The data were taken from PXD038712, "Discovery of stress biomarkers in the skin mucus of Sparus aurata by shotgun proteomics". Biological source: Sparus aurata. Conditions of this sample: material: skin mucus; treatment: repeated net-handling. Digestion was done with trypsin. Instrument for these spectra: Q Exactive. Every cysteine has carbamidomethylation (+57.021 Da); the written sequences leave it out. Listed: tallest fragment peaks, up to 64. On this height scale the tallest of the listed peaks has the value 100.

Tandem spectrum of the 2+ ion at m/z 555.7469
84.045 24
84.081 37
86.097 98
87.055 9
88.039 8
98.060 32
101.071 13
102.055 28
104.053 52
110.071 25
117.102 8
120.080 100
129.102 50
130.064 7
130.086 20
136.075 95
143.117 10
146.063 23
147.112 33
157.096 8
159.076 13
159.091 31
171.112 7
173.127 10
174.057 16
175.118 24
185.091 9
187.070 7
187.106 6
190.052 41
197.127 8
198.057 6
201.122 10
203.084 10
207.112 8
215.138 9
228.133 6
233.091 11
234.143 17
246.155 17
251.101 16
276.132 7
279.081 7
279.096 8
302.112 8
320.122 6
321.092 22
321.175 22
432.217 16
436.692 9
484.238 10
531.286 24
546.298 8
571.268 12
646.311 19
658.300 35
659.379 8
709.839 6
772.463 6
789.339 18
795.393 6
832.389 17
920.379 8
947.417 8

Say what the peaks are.
175.12 y1 +R, 246.16 y2 +A, 432.22 y4 +GE, 531.29 y5 +V, 646.31 y6 +D, 832.39 y7 +W, 947.42 y8 +D, 279.10 b2 +YD, 251.10 a2, 84.05 imm E-H2O, 88.04 imm D, 102.06 imm E, 136.08 imm Y, 159.09 imm W

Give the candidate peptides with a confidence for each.
YDWDVGEAR
Match confidence: 99%

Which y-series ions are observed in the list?
y1, y2, y4, y5, y6, y7 and y8.

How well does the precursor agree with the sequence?
Against the calculated m/z of 555.7462, the error is +1.3 ppm.

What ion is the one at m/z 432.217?
Assignment for m/z 432.217: y4, i.e. the last 4 residues (GEAR), charge 1+.